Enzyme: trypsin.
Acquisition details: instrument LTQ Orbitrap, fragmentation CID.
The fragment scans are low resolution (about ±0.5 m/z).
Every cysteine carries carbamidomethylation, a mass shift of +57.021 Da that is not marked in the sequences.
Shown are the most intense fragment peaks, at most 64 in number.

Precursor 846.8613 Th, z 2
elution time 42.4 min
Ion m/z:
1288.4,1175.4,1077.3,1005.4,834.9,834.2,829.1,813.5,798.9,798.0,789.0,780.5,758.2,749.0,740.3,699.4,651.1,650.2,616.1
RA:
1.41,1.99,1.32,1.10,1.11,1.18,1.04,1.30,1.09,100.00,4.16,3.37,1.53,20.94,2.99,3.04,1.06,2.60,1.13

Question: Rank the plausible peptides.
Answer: S(ph)QS(ph)REEQAVLMVR, near certain, 99%

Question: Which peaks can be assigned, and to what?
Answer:
| m/z | ion |
|---|---|
| 699.4 | y11++ |
| 1175.4 | b9 |
| 650.2 | b5-H3PO4 |
| 1077.3 | b9-H3PO4 |
| 798.0 | parent-H3PO4++ |
| 651.1 | b5-H3PO4 isotope |

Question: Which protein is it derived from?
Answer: GAS2-like protein 1 (Gas2l1, Q8JZP9), residues 436 to 448.